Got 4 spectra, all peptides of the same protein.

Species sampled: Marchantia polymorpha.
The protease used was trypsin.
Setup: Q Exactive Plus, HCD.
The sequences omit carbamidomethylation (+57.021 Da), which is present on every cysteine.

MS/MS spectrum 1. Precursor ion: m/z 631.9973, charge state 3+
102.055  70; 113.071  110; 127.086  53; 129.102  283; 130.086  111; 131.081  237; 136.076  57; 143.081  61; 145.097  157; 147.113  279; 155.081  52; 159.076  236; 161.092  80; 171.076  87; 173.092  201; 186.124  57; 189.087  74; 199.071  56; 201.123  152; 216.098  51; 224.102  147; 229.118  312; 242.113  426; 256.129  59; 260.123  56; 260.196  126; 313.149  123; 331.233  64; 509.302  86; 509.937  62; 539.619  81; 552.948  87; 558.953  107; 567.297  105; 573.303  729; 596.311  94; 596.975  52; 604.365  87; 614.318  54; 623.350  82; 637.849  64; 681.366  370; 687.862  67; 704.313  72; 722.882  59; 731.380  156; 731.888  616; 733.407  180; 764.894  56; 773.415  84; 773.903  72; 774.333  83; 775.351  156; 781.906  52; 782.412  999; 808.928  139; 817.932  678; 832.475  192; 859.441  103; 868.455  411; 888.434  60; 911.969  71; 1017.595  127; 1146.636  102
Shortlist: {"ASTATTSQEGKVETTAALK": "confident, 99%"}
Identified fragments: 102.055 E immonium | 129.102 y1-18 | 130.086 y1-17 | 131.081 a2 | 143.081 internal AA | 145.097 internal TA-28 | 147.113 y1 | 155.081 internal TA-18 | 159.076 b2 | 161.092 internal ST-28 | 171.076 internal ST-18 | 173.092 internal TA | 186.124 internal GK | 189.087 internal ST | 201.123 internal VE-28 | 216.098 internal SQ | 229.118 internal VE | 242.113 b3-18 | 260.123 b3 | 260.196 y2 | 313.149 b4-18 | 331.233 y3 | 509.302 y10^2 | 604.365 y6 | 637.849 y12^2 | 681.366 y13^2 | 722.882 y14-18^2 | 731.888 y14^2 | 733.407 y7 | 773.415 y15-18^2 | 773.903 y15-17^2 | 782.412 y15^2 | 808.928 y16-18^2 | 817.932 y16^2 | 832.475 y8 | 868.455 y17^2 | 911.969 y18^2 | 1017.595 y10 | 1146.636 y11

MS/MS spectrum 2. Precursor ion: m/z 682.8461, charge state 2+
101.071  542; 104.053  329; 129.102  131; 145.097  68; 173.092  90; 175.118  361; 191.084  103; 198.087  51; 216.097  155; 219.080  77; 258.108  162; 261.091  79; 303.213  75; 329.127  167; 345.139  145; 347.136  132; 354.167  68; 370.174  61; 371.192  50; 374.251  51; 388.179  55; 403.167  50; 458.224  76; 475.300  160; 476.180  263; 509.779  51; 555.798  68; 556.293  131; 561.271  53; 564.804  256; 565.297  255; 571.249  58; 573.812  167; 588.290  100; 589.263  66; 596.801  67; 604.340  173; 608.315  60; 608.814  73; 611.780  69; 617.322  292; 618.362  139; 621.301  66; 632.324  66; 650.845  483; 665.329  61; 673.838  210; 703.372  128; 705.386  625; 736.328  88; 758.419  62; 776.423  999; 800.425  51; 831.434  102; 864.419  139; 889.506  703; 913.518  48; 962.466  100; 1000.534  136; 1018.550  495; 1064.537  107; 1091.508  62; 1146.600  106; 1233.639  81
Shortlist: {"MSQELATETAKR": "confident, 99%"}
Identified fragments: 101.071 Q immonium | 104.053 M immonium | 145.097 internal AT-28 | 173.092 internal AT | 175.118 y1 | 191.084 a2 | 198.087 internal SQ-18 | 216.097 internal SQ | 219.080 b2 | 258.108 internal QE | 303.213 y2 | 329.127 b3-18 | 345.139 internal SQE | 347.136 b3 | 371.192 internal QEL | 374.251 y3 | 458.224 internal SQEL | 475.300 y4 | 476.180 b4 | 509.779 y9^2 | 561.271 a5 | 564.804 y10-18^2 | 565.297 y10-17^2 | 571.249 b5-18 | 573.812 y10^2 | 589.263 b5 | 604.340 y5 | 608.315 y11-18^2 | 608.814 y11-17^2 | 617.322 y11^2 | 673.838 parent-18^2 | 705.386 y6 | 758.419 y7-18 | 776.423 y7 | 889.506 y8 | 1000.534 y9-18 | 1018.550 y9 | 1146.600 y10 | 1233.639 y11

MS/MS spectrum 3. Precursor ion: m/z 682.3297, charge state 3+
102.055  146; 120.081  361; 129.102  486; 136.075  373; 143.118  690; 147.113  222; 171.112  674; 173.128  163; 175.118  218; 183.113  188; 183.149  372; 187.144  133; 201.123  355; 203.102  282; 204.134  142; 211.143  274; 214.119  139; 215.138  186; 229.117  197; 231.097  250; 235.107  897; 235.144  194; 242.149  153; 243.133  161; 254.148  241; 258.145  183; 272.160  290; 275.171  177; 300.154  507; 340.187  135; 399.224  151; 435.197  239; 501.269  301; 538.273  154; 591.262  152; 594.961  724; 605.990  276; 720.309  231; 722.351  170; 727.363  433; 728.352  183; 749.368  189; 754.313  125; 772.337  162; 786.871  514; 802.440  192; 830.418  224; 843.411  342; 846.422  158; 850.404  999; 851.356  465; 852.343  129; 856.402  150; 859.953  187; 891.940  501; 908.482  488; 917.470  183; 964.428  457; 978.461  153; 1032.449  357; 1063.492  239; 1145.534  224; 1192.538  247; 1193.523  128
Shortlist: {"DFPLESTEAAKEPEPEQK": "confident, 99%"}
Identified fragments: 102.055 E immonium | 120.081 F immonium | 129.102 y1-18 | 147.113 y1 | 235.107 a2 | 258.145 y2-17 | 275.171 y2 | 340.187 internal PLE | 501.269 y4 | 594.961 y16^3 | 722.351 y13^2 | 727.363 y6 | 786.871 y14^2 | 843.411 y15^2 | 856.402 y7 | 891.940 y16^2

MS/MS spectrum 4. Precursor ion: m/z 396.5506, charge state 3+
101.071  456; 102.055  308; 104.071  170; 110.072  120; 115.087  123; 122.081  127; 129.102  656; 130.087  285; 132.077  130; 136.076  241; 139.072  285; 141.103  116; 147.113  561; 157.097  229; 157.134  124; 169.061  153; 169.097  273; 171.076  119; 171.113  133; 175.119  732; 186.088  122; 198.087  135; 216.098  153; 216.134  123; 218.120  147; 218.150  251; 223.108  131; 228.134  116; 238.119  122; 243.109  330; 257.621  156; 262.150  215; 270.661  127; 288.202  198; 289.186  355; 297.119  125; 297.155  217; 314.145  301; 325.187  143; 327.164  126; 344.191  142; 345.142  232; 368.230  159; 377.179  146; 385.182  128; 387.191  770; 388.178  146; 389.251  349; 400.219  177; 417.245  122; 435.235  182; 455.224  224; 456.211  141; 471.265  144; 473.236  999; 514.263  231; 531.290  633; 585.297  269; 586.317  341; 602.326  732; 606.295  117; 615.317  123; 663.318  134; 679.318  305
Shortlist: {"KSQELANQAAK": "confident, 99%"}
Identified fragments: 101.071 Q immonium | 102.055 E immonium | 129.102 y1-18 | 130.087 y1-17 | 147.113 y1 | 216.134 b2 | 218.150 y2 | 289.186 y3 | 314.145 internal ANQ | 327.164 b3-17 | 344.191 b3 | 345.142 internal SQE | 385.182 internal ANQA | 400.219 y4-17 | 417.245 y4 | 455.224 b4-18 | 456.211 b4-17 | 473.236 b4 | 514.263 y5-17 | 531.290 y5 | 585.297 y6-17 | 586.317 b5 | 602.326 y6

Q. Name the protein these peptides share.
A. BSD domain-containing protein (AXG93_4170s1080, A0A176VM29).

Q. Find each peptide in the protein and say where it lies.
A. KSQELANQAAK (18-28), MSQELATETAKR (29-40), DFPLESTEAAKEPEPEQK (112-129), ASTATTSQEGKVETTAALK (226-244).

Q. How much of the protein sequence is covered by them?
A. 18% of the protein: 60 of 339 residues.